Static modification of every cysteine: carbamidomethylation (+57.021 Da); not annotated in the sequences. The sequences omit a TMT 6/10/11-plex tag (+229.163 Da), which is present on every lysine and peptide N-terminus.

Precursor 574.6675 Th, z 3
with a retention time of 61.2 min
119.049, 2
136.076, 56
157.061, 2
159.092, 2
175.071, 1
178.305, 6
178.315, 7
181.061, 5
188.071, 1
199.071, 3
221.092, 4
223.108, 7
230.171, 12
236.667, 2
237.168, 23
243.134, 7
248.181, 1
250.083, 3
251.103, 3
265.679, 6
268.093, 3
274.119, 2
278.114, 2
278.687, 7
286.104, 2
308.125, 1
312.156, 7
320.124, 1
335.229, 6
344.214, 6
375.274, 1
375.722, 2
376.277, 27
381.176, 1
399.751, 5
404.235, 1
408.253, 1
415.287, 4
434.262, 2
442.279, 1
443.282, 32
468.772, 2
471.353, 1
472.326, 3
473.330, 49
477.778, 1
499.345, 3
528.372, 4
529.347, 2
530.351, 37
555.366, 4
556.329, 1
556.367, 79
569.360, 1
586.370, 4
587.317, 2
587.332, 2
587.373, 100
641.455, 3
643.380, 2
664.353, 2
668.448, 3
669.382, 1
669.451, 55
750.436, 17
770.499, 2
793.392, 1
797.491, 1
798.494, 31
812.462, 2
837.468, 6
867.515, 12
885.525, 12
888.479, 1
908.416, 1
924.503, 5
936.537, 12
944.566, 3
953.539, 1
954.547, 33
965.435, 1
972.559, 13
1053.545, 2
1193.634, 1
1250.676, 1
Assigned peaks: 136.076 [immonium Y], 157.061 [internal SS-H2O], 175.071 [internal SS], 221.092 [internal YG], 223.108 [internal SY-CO], 230.171 [intact tag], 237.168 [y2²⁺], 243.134 [internal IE], 251.103 [internal SY], 265.679 [y3²⁺], 278.114 [internal YGG], 308.125 [internal SYG], 344.214 [b1], 375.722 [y5²⁺], 376.277 [y1], 415.287 [a2], 443.282 [b2], 473.330 [y2], 528.372 [a3], 530.351 [y3], 556.367 [b3], 569.360 [y4-H2O], 587.373 [y4], 641.455 [a4], 669.451 [b4], 750.436 [y5], 770.499 [a5], 798.494 [b5], 837.468 [y6], 867.515 [b6-H2O], 885.525 [b6], 924.503 [y7], 944.566 [a7], 954.547 [b7-H2O], 972.559 [b7], 1053.545 [y8]
Interpretation: NVIIESSYGGPK, 0.99
Molecular formula: C72[13C]8H130N16[15N]2O23
Explained intensity: 83%
Observed mass: 1720.981 Da
Residues whose order the peaks leave open: none

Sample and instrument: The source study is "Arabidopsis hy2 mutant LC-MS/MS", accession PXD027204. The sample was sourced from Arabidopsis thaliana. Sample details: strain: Col-4; material: seedlings; genotype: wild type; medium: half-strength Murashige and Skoog, 1% sucrose, agar; fraction: 5. The digest was prepared with trypsin. How were the spectra acquired? On Orbitrap Fusion Lumos, using HCD.